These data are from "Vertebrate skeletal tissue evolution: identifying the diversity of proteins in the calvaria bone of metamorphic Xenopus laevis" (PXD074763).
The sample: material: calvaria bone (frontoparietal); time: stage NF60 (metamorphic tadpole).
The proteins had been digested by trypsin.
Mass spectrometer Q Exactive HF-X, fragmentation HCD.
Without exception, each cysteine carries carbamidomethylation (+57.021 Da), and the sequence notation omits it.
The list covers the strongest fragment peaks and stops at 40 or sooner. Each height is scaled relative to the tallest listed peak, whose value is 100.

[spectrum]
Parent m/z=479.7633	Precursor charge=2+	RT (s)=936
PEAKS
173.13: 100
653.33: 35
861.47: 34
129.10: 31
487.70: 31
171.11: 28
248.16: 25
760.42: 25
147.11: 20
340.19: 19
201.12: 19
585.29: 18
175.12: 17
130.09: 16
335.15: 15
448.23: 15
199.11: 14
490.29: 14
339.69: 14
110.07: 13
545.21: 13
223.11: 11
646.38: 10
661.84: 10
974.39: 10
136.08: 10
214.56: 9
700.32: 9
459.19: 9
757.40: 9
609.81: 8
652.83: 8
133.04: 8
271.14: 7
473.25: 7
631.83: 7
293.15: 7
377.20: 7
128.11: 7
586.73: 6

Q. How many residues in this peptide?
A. The peptide has 9 residues.

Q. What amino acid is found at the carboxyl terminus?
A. Residue: lysine (K).

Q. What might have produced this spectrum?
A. PTNGVLETK (0.99)

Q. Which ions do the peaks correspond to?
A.
129.10  y_1-H2O
130.09  y_1-NH3
147.11  y_1
171.11  a_2
199.11  b_2
248.16  y_2
271.14  NGV internal
377.20  y_3
490.29  y_4
646.38  y_6
760.42  y_7
861.47  y_8

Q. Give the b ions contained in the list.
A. b2.

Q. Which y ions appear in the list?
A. y1, y2, y3, y4, y6, y7 and y8.

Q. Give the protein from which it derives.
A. Vitamin K-dependent protein S (pros1.L, A0A8J0UCB6), residues 463 to 471.

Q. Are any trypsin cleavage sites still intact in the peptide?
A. None present.